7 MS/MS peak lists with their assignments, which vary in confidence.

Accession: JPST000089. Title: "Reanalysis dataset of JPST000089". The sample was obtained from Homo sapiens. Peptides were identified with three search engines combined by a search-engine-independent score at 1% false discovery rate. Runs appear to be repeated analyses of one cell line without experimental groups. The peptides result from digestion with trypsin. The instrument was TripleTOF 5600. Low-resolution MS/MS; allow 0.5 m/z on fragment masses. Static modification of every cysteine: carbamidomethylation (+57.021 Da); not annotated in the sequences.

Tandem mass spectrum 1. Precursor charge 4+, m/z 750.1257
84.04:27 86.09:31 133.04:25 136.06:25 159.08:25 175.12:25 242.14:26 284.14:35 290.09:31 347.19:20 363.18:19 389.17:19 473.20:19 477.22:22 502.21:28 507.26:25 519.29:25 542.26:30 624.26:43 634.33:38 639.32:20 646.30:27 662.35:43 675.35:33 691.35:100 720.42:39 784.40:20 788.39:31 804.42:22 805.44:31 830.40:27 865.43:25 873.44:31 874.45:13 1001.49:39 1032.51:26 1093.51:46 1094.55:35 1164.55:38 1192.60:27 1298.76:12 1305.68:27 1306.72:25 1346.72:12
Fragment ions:
mz,ion
691.35,y7
1093.51,y10
1001.49,b9
634.33,y6
1164.55,b10
1094.55,y10 isotope
86.09,immonium L/I
502.21,y5-NH3
1192.60,y11
1305.68,y12
136.06,immonium Y
175.12,y1
519.29,y5
1306.72,y12 isotope
804.42,y8
639.32,b11 2+ or b6-NH3
1346.72,b12-H2O
Matches:
  VLCSPVESEYISAEQIVCEIGDASSVR: 90%

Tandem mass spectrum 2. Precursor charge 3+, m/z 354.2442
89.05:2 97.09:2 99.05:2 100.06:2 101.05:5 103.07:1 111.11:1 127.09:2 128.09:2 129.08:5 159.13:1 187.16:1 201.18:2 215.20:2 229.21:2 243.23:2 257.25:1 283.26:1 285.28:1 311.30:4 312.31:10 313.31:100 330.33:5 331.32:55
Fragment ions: nothing assigned
Matches: no peptide assigned

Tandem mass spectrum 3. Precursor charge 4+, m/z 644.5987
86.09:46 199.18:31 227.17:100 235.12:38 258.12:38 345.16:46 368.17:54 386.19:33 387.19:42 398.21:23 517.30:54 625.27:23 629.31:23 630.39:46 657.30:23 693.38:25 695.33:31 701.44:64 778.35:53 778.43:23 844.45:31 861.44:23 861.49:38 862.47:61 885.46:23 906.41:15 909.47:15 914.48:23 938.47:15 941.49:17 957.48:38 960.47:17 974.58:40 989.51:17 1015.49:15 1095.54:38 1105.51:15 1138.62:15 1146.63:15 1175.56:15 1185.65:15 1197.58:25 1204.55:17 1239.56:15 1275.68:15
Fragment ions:
mz,ion
227.17,b2
701.44,y6
517.30,y4
86.09,immonium L/I
630.39,y5
387.19,y3-NH3
974.58,y8
861.49,y7
258.12,y2-H2O
957.48,y8-NH3
386.19,y3-H2O
199.18,a2
844.45,y7-NH3
693.38,b6
629.31,y11-NH3 2+ or y11-H2O 2+
885.46,y15 2+ or b8-H2O
1015.49,y17 2+
1146.63,y10
1175.56,y20 2+
Matches:
  LLVYGFIPHCTQATLCALIQEK: 90%

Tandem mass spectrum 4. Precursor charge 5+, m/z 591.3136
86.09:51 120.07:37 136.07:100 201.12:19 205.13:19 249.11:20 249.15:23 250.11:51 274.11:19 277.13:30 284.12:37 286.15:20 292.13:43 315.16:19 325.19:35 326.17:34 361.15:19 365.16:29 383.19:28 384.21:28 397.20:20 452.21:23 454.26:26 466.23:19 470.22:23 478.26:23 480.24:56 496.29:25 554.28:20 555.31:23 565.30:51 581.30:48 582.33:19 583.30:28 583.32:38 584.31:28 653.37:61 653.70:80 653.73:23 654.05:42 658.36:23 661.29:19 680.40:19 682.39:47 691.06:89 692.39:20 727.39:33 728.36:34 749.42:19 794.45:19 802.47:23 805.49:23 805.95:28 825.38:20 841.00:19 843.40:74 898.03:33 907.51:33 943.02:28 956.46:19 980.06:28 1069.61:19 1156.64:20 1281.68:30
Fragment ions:
mz,ion
136.07,immonium Y
843.40,y7
480.24,y4
86.09,immonium L/I
565.30,b6-H2O
581.30,y5
583.32,b6
120.07,immonium F
728.36,y6
907.51,b9
1281.68,y11
454.26,b9 2+
496.29,b5
555.31,a6
478.26,b5-H2O
397.20,b4
825.38,y7-H2O
582.33,y5 isotope
956.46,y8
1069.61,y9
315.16,y3-H2O
680.40,b7
Matches:
  LPADVSPINYSLCLKPDLLDFTFEGK: 99%

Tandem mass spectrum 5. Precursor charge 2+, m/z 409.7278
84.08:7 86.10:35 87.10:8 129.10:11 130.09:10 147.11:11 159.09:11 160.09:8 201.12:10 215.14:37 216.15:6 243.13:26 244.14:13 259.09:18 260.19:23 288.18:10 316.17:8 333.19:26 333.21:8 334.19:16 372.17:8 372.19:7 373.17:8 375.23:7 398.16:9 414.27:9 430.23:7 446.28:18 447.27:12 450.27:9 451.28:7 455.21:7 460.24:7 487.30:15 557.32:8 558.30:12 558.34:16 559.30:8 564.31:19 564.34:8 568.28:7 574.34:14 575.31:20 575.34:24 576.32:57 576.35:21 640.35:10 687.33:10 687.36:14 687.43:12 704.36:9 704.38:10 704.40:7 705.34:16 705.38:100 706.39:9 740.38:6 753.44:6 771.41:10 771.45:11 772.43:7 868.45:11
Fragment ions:
mz,ion
576.32,y5
215.14,a2
243.13,b2
558.34,b5
687.36,y6-NH3
447.27,y4
129.10,y1-H2O
147.11,y1
704.38,y6
372.17,b3
430.23,y4-NH3
Matches:
  NKESVNK: 75%

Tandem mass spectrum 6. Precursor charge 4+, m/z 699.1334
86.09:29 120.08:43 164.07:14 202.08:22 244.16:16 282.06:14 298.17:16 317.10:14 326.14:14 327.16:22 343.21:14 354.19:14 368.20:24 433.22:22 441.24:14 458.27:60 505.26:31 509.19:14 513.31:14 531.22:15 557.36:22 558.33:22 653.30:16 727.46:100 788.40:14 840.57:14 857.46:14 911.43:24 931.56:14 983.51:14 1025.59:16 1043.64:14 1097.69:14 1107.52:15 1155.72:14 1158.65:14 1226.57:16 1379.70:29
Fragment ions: nothing assigned
Matches: not identified

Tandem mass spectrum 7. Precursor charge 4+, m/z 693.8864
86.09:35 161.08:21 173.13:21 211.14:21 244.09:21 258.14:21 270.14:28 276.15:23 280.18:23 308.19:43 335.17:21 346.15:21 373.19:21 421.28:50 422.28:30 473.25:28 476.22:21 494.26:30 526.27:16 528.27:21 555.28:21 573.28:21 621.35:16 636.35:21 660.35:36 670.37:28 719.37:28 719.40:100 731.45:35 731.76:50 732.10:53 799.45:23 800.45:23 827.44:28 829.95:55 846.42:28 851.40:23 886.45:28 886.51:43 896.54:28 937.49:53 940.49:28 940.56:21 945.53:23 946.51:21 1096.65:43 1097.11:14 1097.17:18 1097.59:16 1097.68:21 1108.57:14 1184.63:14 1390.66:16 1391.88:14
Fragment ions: nothing assigned
Matches: none found